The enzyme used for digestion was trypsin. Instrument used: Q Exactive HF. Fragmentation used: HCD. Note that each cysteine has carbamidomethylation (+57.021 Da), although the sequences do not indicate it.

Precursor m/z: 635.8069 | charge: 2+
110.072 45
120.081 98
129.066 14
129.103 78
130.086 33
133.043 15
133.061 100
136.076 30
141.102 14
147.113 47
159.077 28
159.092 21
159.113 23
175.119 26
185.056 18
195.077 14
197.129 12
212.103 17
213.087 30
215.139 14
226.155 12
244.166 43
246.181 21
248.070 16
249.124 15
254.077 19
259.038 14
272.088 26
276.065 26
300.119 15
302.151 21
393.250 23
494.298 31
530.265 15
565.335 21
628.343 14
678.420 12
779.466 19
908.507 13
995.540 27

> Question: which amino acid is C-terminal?
Lysine [K].

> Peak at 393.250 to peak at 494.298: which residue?
Gap of 101.048 observed, consistent with residue mass 101.048 for threonine (T).

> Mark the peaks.
y1 +K at 147.113, y2 +V at 246.181, y3 +F at 393.250, y4 +T at 494.298, y5 +A at 565.335, y6 +L at 678.420, y7 +T at 779.466, y8 +E at 908.507, y9 +S at 995.540, b2 +DC at 276.065, y1-H2O at 129.103, y1-NH3 at 130.086, a2 at 248.070, imm. F at 120.081, imm. C(cam) at 133.043

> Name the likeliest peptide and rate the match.
1) DCSETLATFVK: 99%

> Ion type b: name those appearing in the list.
b2.

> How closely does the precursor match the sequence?
Against the calculated m/z of 635.8028, the error is +6.4 ppm.

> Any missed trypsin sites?
None were missed.